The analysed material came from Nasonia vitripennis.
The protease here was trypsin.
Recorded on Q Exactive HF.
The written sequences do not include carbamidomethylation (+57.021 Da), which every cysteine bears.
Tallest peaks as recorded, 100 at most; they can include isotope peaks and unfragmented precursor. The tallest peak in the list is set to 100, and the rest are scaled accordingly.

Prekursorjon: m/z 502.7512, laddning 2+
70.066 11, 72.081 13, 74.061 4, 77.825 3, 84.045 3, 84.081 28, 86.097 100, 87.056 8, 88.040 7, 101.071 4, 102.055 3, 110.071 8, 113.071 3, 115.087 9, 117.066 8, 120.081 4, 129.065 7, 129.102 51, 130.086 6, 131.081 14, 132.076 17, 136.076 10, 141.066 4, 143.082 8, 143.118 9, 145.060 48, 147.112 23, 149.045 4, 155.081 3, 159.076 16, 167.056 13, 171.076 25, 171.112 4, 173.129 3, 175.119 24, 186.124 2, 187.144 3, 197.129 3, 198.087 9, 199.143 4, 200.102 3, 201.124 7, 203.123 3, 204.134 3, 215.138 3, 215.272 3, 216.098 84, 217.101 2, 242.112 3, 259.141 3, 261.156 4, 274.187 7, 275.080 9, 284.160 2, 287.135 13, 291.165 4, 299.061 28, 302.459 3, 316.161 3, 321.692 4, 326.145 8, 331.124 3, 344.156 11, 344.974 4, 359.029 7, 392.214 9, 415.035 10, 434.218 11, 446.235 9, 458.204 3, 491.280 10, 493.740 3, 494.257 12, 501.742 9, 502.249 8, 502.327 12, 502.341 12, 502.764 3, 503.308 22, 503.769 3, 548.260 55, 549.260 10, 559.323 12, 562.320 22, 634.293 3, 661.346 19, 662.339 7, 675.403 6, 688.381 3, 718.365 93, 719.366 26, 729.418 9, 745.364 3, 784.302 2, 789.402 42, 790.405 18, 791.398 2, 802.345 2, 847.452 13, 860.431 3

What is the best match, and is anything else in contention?
SGAAGINCVR 0.99

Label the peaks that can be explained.
y1+ (175.119), y2+ (274.187), y3+ (434.218), y4+ (548.260), y5+ (661.346), y6+ (718.365), y7+ (789.402), b2+ (145.060), b3+ (216.098), b4+ (287.135), b5+ (344.156), b3-H2O+ (198.087), b5-H2O+ (326.145), a2+ (117.066), a4+ (259.141), a5+ (316.161), parent-H2O++ (493.740), int. GA-CO (101.071), int. AA-CO (115.087), int. GA (129.065), int. AA (143.082), int. GI-CO (143.118), int. GI (171.112), int. GAA (200.102), int. NC (275.080), immonium V (72.081), immonium L/I (86.097), immonium N (87.056), b3+ M+1 (217.101), y4+ M+1 (549.260), y6+ M+1 (719.366), y7+ M+1 (790.405)
Likely also present: GTGDIAVTGSK, charge 2, m/z 503.26; its peaks: y1+ (147.112), b2+ (159.076), y3+ (291.165), b4+ (331.124), y4+ (392.214), y5+ (491.280), y6+ (562.320), y7+ (675.403), y9+ (847.452)